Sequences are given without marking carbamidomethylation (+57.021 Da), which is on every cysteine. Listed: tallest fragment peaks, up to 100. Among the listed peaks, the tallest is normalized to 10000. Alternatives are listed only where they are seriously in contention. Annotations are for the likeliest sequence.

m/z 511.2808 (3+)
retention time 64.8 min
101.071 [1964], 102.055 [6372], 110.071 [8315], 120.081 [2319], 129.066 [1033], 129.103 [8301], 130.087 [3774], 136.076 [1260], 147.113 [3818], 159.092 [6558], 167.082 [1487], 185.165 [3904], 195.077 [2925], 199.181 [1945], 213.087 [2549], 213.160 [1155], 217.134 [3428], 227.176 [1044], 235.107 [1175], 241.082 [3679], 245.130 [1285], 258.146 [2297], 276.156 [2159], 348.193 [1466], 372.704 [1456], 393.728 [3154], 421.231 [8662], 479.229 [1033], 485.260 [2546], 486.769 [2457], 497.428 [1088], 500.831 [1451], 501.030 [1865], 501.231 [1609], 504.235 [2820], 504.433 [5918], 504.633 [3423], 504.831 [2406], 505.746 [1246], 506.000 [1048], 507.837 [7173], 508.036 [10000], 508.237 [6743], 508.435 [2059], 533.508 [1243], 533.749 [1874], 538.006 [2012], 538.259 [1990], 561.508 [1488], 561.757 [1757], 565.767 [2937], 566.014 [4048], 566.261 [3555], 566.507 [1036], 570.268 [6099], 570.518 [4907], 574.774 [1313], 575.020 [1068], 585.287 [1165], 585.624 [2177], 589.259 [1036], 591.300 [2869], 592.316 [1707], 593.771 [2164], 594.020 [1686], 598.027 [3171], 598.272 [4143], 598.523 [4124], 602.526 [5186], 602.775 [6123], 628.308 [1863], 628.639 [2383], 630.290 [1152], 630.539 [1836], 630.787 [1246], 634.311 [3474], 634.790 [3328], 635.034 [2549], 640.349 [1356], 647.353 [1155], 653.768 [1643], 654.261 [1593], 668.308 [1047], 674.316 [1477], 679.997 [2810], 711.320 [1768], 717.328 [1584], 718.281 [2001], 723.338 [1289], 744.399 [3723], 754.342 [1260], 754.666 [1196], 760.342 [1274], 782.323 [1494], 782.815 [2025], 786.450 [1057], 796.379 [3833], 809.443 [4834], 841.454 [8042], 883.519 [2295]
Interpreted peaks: 647.353 y5, 744.399 y6 +P, 372.704 y6²⁺, 841.454 y7 +P, 421.231 y7²⁺, 245.130 b2 +PF, 479.229 b4 +SF, 592.316 b5 +L, 217.134 a2, 101.071 imm(Q), 102.055 imm(E), 120.081 imm(F)
Shortlist:
1. PFSFLVPPKESQR: 70%
2. another sequence or form: 30%
Observed mass: 1530.821 Da

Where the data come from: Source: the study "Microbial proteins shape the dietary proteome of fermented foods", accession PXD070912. The sample: material: tempeh; extract: SDS lysate, S-Trap tryptic peptides. Digestion: trypsin. Instrument used: Orbitrap Exploris 480. Fragmentation used: HCD.